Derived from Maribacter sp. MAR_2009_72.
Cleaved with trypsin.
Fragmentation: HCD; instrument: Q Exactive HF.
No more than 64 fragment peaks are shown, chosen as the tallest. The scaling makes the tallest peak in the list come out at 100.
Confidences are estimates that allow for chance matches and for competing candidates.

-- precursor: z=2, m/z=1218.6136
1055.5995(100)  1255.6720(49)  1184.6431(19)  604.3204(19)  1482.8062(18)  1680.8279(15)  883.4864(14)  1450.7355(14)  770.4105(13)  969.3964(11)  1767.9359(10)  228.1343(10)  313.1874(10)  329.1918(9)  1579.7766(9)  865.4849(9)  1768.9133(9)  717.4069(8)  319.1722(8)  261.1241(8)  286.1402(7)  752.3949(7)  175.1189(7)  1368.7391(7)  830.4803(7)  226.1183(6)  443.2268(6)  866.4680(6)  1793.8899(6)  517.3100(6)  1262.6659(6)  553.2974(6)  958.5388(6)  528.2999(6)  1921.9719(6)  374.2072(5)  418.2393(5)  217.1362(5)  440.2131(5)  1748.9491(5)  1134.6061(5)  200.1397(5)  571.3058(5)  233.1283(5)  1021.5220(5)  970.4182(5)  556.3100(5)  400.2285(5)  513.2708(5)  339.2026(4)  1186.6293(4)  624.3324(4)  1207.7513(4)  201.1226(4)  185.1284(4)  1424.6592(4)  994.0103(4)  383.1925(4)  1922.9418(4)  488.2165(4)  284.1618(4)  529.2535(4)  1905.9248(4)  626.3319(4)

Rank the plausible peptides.
STINVQLTEGMQLDEFIVVGSR (90%)

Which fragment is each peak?
175.1189: y1
319.1722: y3
418.2393: y4
517.3100: y5
1021.5220: y9
1134.6061: y10
1262.6659: y11
1450.7355: y13
1579.7766: y14
1680.8279: y15
1793.8899: y16
1921.9719: y17
400.2285: y4-H2O
284.1618: b3-H2O

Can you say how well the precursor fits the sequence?
theoretical_mz=1218.6256; error=-9.8 ppm.

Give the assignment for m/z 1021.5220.
m/z 1021.5220 is due to y9, that is, the last 9 residues (DEFIVVGSR), charge 1+.

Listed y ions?
y1, y3, y4, y5, y9, y10, y11, y13, y14, y15, y16 and y17.

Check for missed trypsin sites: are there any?
No missed cleavages.